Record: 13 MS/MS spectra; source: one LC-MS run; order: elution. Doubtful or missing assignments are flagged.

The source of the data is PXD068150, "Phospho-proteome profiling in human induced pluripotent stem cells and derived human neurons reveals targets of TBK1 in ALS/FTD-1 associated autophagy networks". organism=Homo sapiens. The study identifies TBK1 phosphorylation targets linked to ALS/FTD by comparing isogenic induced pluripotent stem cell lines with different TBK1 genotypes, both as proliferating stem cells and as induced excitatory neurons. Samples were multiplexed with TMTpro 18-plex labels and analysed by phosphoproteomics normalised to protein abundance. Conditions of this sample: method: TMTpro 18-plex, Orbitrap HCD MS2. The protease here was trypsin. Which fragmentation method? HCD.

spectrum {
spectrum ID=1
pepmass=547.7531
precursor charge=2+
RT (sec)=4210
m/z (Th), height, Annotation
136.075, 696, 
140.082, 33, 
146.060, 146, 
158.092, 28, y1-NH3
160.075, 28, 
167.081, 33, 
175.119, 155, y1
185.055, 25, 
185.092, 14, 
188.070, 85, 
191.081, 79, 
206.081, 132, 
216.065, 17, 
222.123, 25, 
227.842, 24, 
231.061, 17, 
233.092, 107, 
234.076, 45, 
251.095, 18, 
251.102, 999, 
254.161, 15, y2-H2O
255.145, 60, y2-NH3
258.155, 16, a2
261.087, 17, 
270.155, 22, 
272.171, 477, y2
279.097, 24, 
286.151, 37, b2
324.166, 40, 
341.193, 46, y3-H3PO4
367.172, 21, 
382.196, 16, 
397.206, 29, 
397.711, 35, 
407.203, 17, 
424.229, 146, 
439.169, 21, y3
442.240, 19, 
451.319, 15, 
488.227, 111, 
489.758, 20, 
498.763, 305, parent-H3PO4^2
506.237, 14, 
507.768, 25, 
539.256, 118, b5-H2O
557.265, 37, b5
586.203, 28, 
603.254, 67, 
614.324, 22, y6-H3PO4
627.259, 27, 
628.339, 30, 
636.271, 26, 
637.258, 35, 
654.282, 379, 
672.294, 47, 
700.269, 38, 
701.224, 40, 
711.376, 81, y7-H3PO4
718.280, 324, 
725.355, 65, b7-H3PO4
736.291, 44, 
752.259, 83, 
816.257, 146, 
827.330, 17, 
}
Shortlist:
1) [Acetyl]-SRPSSVS[Phospho]PR | 0.99

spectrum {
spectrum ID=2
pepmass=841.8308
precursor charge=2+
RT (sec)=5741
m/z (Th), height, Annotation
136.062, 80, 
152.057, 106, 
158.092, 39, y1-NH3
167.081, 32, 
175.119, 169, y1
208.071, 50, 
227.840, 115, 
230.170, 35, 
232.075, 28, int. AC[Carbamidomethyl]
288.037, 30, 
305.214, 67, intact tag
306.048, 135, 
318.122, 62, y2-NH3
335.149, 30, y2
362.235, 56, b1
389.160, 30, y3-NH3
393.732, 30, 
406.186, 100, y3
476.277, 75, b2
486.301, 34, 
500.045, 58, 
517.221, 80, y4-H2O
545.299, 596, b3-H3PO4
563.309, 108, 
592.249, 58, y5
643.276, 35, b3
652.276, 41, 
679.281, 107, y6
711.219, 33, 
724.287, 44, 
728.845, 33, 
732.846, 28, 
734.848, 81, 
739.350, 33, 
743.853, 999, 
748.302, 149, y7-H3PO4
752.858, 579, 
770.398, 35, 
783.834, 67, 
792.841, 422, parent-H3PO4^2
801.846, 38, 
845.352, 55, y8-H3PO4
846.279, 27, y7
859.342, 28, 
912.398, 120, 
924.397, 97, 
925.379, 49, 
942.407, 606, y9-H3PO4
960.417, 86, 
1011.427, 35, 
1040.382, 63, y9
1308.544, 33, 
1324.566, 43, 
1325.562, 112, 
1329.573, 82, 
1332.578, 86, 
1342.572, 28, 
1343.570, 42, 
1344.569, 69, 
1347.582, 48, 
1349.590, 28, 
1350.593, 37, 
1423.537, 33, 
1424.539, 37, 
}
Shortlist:
1) [TMTpro]-GNS[Phospho]PPS[Phospho]SGEAC[Carbamidomethyl]R | 0.90
2) [TMTpro]-GNS[Phospho]PPSS[Phospho]GEAC[Carbamidomethyl]R | 0.05
Too few site-determining ions to place the modification firmly.

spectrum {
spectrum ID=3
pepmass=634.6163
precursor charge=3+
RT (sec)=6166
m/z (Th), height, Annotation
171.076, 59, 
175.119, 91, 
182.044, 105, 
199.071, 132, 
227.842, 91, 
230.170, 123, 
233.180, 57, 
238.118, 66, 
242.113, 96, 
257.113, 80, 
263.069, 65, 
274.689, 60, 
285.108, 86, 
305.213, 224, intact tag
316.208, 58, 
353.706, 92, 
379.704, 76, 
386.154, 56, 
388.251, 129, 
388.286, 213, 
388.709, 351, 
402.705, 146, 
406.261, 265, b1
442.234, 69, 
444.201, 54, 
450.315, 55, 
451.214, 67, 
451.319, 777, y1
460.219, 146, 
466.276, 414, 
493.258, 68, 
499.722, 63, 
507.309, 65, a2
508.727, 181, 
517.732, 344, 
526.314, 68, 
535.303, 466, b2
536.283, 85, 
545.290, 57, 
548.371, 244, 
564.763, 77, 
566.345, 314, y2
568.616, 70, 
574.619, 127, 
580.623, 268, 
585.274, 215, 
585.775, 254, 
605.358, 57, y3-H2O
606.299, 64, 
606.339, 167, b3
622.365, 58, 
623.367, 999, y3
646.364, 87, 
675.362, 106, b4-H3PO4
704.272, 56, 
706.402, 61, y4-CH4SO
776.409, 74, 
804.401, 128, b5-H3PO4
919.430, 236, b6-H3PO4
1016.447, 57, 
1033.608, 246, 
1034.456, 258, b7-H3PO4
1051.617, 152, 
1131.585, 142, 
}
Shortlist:
1) [TMTpro]-TEAS[Phospho]EDDM[Oxidation]GDK[TMTpro] | 0.99

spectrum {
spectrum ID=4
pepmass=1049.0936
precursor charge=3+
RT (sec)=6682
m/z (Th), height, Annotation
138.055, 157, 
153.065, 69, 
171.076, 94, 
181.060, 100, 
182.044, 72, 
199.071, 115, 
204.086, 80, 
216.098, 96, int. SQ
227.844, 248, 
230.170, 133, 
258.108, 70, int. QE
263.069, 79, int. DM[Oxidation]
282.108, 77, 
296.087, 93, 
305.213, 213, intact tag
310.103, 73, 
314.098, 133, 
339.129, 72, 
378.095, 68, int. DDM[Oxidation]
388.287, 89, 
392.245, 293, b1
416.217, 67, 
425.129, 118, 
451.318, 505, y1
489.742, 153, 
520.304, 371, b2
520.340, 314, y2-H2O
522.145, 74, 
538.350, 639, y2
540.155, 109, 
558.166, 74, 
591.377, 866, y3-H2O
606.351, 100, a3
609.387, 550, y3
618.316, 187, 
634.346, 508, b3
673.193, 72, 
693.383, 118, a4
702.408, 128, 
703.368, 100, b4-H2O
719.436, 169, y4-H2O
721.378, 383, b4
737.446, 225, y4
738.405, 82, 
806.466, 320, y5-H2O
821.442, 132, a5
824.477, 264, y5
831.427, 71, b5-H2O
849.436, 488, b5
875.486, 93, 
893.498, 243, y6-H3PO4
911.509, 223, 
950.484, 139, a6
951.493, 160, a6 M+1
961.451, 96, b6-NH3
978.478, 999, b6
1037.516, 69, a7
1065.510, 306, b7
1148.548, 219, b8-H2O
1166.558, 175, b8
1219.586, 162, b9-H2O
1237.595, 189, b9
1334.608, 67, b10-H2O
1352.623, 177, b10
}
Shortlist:
1) [TMTpro]-SQNSQESTADES[Phospho]EDDM[Oxidation]S[Phospho]SQASK[TMTpro] | 0.60
2) [TMTpro]-SQNSQESTADES[Phospho]EDDM[Oxidation]SS[Phospho]QASK[TMTpro] | 0.30
Too few site-determining ions to place the modification firmly.

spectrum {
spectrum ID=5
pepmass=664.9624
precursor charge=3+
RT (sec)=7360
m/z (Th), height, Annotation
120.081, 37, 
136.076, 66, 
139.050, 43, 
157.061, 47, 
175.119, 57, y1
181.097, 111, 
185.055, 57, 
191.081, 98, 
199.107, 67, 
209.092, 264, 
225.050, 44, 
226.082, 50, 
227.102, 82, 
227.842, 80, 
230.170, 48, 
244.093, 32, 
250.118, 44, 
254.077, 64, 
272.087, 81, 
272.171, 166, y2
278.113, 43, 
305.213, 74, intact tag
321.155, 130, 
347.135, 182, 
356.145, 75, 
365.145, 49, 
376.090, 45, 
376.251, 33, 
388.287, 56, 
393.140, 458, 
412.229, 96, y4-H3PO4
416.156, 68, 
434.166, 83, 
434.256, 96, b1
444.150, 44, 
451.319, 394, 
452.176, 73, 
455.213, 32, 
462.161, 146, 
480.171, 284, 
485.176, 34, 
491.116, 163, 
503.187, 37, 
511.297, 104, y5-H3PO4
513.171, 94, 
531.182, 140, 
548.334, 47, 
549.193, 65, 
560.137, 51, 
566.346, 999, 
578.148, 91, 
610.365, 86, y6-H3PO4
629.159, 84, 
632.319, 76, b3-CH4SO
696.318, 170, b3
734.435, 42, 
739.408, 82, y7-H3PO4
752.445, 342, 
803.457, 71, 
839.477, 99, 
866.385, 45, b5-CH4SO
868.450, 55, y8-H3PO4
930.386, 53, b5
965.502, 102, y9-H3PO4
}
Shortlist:
1) [TMTpro]-EM[Oxidation]DM[Oxidation]SPEEVVAS[Phospho]PR | 0.90

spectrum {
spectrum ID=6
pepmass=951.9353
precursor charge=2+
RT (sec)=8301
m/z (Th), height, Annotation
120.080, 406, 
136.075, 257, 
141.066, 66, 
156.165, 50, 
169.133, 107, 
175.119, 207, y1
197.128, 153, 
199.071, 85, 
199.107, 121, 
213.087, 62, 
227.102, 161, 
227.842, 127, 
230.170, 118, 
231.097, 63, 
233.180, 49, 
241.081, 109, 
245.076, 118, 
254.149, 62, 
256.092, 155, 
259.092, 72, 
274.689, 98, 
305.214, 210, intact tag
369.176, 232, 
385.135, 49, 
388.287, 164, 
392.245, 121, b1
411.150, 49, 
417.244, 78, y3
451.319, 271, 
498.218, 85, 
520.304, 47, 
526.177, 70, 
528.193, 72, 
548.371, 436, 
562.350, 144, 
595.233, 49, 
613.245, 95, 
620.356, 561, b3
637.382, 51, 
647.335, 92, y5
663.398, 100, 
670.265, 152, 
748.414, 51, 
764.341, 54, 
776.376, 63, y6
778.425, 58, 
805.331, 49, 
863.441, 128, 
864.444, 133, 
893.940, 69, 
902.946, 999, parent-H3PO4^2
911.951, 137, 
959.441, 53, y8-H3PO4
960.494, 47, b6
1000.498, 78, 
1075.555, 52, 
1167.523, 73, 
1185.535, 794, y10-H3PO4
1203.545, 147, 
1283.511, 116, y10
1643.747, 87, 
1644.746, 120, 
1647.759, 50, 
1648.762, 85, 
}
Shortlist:
1) [TMTpro]-SLDPENS[Phospho]ETELER | 0.99

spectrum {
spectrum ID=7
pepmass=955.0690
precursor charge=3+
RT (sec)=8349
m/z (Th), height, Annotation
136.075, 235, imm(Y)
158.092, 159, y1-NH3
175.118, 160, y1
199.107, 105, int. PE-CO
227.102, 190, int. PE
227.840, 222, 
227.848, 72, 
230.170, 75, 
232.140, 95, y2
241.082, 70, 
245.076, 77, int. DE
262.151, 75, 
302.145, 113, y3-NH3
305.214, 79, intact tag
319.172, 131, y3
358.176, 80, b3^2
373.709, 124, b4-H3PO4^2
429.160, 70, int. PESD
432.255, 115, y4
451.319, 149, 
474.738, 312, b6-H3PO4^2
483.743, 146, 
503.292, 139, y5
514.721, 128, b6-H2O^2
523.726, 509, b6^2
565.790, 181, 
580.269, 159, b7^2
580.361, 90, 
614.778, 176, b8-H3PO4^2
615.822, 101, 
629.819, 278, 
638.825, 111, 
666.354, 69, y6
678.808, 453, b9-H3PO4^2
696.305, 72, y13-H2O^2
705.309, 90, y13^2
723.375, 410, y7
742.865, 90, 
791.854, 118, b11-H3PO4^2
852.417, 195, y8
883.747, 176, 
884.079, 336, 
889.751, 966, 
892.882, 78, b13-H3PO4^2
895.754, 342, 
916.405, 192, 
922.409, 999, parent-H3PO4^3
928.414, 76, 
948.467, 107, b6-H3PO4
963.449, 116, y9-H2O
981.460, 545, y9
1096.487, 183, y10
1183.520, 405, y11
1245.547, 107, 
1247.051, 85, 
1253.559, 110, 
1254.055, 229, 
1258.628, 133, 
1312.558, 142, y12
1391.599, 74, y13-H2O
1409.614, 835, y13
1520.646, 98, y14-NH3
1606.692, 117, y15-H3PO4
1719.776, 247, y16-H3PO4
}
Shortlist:
1) [TMTpro]-S[Phospho]RSESDLS[Phospho]QPESDEEGYALSGR | 0.80
2) [TMTpro]-SRS[Phospho]ESDLS[Phospho]QPESDEEGYALSGR | 0.20
Too few site-determining ions to place the modification firmly.

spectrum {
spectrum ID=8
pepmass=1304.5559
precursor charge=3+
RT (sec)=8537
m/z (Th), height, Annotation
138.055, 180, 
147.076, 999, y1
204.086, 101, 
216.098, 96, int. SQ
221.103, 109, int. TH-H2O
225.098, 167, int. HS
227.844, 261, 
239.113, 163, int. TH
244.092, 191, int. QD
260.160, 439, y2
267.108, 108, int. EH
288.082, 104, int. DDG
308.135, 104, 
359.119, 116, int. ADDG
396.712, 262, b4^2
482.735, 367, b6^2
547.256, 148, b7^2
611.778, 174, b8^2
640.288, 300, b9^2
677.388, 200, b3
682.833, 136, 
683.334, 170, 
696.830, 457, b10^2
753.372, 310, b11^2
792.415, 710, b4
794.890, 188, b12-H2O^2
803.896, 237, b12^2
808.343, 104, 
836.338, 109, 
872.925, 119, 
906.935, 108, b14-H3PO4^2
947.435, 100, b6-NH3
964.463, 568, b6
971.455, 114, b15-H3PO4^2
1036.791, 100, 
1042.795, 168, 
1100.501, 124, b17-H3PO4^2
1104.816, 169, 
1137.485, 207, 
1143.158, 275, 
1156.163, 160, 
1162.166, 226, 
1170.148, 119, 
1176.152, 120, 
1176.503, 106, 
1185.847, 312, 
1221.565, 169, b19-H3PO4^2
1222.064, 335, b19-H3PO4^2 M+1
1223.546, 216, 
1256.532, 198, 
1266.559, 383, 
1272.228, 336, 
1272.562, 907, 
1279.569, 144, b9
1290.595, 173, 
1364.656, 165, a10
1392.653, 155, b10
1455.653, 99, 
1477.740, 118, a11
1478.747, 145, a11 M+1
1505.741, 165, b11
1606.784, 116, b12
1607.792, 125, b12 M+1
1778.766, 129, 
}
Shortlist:
1) [TMTpro]-TRDDGDEEGLLTHS[Phospho]EEELEHSQDTDADDGALQ | 0.90

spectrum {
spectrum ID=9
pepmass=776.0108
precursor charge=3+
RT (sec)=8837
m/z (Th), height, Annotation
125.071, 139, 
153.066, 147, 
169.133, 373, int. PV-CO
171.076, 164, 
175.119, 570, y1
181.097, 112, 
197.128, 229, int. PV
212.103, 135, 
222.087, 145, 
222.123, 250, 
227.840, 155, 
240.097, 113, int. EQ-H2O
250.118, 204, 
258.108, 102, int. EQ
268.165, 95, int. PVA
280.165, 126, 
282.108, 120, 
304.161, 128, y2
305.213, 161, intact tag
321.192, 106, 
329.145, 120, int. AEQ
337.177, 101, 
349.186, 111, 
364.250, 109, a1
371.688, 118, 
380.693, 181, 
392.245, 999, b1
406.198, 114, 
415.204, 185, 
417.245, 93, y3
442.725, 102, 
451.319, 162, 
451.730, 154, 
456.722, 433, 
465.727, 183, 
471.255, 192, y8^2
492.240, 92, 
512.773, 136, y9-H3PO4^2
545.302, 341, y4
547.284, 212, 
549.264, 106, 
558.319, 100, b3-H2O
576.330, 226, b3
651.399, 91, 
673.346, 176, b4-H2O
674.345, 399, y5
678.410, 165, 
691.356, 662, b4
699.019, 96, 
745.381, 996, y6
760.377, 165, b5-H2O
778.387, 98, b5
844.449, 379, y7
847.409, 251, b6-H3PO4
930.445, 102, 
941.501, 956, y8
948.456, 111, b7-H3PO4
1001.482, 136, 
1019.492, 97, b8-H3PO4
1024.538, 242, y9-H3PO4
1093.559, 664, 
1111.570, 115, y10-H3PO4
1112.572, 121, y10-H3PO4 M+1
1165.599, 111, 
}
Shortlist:
1) [TMTpro]-SPSDSS[Phospho]TAST[Phospho]PVAEQIER | 0.55
2) [TMTpro]-SPSDSST[Phospho]AST[Phospho]PVAEQIER | 0.25
3) [TMTpro]-SPSDS[Phospho]STAST[Phospho]PVAEQIER | 0.15
Too few site-determining ions to place the modification firmly.

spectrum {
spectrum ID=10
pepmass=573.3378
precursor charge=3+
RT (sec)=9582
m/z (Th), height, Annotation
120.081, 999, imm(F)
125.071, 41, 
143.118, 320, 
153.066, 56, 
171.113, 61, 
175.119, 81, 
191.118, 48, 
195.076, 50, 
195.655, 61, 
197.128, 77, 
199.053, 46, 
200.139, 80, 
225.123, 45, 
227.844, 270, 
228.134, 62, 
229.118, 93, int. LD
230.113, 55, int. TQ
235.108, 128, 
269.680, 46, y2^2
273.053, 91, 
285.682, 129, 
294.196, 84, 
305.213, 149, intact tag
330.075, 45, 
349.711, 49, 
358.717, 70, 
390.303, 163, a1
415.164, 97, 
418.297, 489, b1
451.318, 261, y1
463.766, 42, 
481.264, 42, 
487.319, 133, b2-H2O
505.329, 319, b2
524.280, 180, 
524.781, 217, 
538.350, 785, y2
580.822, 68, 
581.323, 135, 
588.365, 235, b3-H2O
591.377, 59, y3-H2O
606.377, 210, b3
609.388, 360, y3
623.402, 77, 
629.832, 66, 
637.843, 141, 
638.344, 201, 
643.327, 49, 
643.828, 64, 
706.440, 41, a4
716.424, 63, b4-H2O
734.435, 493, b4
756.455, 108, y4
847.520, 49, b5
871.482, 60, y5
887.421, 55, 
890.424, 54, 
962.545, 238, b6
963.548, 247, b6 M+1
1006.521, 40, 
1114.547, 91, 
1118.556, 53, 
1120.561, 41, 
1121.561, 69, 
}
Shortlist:
1) [TMTpro]-ISTQLDFASK[TMTpro] | 0.99

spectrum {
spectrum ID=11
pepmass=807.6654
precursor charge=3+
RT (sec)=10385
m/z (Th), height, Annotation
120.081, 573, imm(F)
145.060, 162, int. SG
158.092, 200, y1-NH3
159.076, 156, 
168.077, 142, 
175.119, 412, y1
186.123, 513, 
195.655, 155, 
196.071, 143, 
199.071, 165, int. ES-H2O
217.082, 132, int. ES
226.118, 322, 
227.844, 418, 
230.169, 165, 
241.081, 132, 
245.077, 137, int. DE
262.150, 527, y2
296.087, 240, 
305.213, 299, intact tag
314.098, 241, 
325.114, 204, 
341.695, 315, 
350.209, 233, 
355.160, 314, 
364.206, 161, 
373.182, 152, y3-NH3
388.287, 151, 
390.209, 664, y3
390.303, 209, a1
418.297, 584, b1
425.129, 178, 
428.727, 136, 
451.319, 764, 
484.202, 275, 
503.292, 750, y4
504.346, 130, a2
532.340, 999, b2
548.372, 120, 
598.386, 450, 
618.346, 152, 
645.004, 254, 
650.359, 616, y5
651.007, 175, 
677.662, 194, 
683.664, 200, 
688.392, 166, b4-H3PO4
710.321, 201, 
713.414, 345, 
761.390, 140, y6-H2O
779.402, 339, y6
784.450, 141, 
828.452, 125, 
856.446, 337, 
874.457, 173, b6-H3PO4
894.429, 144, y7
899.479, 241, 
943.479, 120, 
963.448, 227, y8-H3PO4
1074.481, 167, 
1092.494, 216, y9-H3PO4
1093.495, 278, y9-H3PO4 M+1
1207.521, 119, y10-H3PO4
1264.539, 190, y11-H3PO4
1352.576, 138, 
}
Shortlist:
1) [TMTpro]-INSS[Phospho]GESGDES[Phospho]DEFLQSR | 0.50
2) [TMTpro]-INS[Phospho]SGESGDES[Phospho]DEFLQSR | 0.45
Too few site-determining ions to place the modification firmly.

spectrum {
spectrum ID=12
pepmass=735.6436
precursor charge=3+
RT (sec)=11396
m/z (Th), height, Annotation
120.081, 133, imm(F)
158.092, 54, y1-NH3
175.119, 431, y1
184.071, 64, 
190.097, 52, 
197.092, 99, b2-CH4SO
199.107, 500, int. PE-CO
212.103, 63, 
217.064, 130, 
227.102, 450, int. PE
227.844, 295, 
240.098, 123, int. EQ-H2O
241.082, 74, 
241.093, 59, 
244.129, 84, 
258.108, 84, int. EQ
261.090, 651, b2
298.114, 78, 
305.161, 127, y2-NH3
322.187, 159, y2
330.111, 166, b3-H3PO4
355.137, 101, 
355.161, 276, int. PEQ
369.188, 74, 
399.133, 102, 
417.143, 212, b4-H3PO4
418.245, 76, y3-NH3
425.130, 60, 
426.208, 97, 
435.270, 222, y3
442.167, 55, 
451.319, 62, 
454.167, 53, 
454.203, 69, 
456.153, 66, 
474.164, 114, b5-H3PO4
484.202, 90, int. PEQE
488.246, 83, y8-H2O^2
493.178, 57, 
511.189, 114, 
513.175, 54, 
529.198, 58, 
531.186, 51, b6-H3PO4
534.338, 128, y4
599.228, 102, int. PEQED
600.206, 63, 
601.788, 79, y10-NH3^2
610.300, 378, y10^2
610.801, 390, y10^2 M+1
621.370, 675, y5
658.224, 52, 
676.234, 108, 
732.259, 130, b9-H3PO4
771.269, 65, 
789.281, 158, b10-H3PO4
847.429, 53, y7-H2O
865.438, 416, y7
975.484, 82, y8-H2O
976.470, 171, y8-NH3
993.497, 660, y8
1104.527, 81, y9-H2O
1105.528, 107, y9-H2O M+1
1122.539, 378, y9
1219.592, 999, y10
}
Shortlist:
1) [Acetyl]-AM[Oxidation]S[Phospho]SGGSGGGVPEQEDSVLFR | 0.70
2) [Acetyl]-AM[Oxidation]SS[Phospho]GGSGGGVPEQEDSVLFR | 0.20
3) [Acetyl]-AM[Oxidation]SSGGS[Phospho]GGGVPEQEDSVLFR | 0.05
Too few site-determining ions to place the modification firmly.

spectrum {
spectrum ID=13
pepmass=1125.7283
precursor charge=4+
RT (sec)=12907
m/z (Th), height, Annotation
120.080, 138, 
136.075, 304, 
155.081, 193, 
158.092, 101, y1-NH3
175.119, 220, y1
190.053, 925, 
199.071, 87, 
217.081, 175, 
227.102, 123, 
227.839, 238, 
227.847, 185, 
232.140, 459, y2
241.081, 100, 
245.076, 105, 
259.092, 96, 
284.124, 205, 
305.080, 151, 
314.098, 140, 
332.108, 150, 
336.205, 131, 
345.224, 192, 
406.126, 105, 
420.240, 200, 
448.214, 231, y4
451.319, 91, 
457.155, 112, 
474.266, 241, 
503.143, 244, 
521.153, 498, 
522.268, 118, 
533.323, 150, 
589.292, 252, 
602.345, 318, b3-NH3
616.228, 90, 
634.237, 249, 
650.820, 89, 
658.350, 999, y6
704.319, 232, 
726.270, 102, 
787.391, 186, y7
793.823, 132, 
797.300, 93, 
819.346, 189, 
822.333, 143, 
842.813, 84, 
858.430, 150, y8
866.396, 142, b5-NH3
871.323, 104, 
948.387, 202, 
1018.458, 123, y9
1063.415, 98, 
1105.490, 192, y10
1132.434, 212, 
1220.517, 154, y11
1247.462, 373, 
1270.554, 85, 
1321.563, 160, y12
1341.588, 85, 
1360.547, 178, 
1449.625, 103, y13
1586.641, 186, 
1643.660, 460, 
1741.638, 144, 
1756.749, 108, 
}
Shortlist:
1) [TMTpro]-NLSPS[Phospho]QEEAGLEDGVS[Phospho]GEISDTELEQTDSC[Carbamidomethyl]AEPLSEGR | 0.20
2) [TMTpro]-NLSPS[Phospho]QEEAGLEDGVSGEIS[Phospho]DTELEQTDSC[Carbamidomethyl]AEPLSEGR | 0.20
3) [TMTpro]-NLS[Phospho]PS[Phospho]QEEAGLEDGVSGEISDTELEQTDSC[Carbamidomethyl]AEPLSEGR | 0.10
4) [TMTpro]-NLS[Phospho]PSQEEAGLEDGVS[Phospho]GEISDTELEQTDSC[Carbamidomethyl]AEPLSEGR | 0.10
5) something unlisted | 0.40
Too few site-determining ions to place the modification firmly.